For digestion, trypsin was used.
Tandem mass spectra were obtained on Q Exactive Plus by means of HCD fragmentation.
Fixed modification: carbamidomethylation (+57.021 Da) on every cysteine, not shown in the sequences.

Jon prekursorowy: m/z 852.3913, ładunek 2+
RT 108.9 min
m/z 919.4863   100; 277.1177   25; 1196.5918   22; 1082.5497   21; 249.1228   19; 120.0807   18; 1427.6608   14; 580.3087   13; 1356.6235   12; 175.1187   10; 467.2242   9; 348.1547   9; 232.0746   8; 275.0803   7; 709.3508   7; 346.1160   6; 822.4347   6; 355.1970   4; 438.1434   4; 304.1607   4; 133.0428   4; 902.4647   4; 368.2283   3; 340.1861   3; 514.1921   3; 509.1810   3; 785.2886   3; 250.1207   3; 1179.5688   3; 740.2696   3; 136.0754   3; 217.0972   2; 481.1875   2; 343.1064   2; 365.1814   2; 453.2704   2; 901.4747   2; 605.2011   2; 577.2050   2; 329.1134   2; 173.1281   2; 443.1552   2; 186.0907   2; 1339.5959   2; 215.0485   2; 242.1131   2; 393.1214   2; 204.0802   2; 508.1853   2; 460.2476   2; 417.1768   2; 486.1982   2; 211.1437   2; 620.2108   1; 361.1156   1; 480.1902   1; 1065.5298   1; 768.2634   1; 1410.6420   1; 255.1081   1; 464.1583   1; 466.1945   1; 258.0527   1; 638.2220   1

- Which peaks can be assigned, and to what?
  y1 = 175.1187, y2 = 304.1607, y3 = 467.2242, y4 = 580.3087, y5 = 709.3508, y6 = 822.4347, y7 = 919.4863, y7^2 = 460.2476, y8 = 1082.5497, y9 = 1196.5918, y10 = 1356.6235, y11 = 1427.6608, b2 = 277.1177, b3 = 348.1547, b4 = 508.1853, b6 = 785.2886, y7-18 = 901.4747, y7-17 = 902.4647, y8-17 = 1065.5298, y9-17 = 1179.5688, y10-17 = 1339.5959, y11-17 = 1410.6420, b5-17 = 605.2011, b6-17 = 768.2634, a2 = 249.1228, a4 = 480.1902, int AC-28 = 204.0802, int PL = 211.1437, int AC = 232.0746, int CN = 275.0803, int PLE = 340.1861, int EAC-18 = 343.1064, int ACN = 346.1160, int EAC = 361.1156, int CNY = 438.1434, int PLEL = 453.2704, int ACNY = 509.1810, Imm-F = 120.0807, Imm-C(cam) = 133.0428, Imm-Y = 136.0754

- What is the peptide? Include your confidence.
  FEACNYPLELYER (99%)

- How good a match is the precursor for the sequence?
  +1.1 ppm, based on a calculated m/z of 852.3903.